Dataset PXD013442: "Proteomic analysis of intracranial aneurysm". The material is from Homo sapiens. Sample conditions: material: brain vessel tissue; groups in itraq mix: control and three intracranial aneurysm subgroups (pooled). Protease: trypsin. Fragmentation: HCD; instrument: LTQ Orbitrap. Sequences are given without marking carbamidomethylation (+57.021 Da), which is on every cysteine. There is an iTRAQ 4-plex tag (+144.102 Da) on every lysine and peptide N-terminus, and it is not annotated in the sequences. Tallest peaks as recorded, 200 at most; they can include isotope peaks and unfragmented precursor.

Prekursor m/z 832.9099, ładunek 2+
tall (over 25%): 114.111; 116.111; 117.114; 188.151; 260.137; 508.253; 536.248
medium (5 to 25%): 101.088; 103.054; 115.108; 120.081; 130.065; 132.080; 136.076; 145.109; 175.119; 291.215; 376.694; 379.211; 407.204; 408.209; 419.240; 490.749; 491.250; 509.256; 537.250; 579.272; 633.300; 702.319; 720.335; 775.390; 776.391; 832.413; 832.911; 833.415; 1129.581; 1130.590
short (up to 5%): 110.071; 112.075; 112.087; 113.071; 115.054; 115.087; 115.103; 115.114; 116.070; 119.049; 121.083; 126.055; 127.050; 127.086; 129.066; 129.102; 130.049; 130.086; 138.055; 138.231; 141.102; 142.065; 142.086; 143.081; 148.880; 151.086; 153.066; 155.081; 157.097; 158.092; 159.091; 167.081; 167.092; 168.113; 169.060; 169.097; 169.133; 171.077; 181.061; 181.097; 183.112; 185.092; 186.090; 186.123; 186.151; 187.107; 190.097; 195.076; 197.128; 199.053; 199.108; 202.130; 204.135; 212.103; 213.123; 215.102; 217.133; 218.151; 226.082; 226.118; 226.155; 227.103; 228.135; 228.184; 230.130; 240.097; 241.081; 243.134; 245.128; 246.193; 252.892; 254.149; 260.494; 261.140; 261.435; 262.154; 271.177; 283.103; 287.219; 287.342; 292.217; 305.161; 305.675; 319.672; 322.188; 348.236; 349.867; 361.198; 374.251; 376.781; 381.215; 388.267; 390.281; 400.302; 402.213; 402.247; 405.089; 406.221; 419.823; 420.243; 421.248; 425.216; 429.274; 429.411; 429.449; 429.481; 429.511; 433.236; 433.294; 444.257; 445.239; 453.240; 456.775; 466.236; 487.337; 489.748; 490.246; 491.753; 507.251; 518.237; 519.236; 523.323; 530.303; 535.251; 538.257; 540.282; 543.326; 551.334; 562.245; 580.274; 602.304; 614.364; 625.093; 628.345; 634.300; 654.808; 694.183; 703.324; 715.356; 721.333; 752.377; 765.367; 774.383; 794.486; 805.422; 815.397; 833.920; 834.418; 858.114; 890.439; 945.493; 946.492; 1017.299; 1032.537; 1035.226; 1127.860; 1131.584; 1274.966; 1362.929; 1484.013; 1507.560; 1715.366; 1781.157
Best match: DFEPSLGPVCPFR, very high, 99%
Modifications: only the fixed ones
Molecular formula: C73[13C]3H113N18[15N]O21S
Error: -5.9 ppm
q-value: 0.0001
Protein: Decorin (DCN, P07585)
Taxon: Homo sapiens
Interpreted peaks:
mz,ion
112.087,Imm-R-NH3
114.111,reporter
115.103,reporter
115.108,reporter
115.114,reporter
116.111,reporter
117.114,reporter
120.081,Imm-F
121.083,Imm-F 13C
127.086,int(GP-CO)
145.109,tag ion
155.081,int(GP)
157.097,int(PS-CO)
158.092,y(1)-NH3
167.081,int(PS-H2O)
169.133,int(PV-CO)
175.119,y(1)
185.092,int(PS)
197.128,int(PV)
199.108,int(EP-CO)
217.133,int(PF-CO)
227.103,int(EP)
245.128,int(PF)
254.149,int(GPV)
260.137,b(1)
261.140,b(1) 13C
305.161,y(2)-NH3
322.188,y(2)
379.211,a(2)
402.213,y(3)-NH3
407.204,b(2)
408.209,b(2) 13C
419.240,y(3)
420.243,y(3) 13C
508.253,a(3)
509.256,a(3) 13C
518.237,b(3)-H2O
519.236,b(3)-H2O 13C
536.248,b(3)
537.250,b(3) 13C
538.257,b(3) 13C2
562.245,y(4)-NH3
579.272,y(4)
580.274,y(4) 13C
633.300,b(4)
634.300,b(4) 13C
702.319,b(5)-H2O
703.324,b(5)-H2O 13C
720.335,b(5)
721.333,b(5) 13C
775.390,y(6)
776.391,y(6) 13C
832.911,prec 2+
890.439,b(7)
945.493,y(8)
946.492,y(8) 13C
1032.537,y(9)
1129.581,y(10)
1130.590,y(10) 13C
1131.584,y(10) 13C2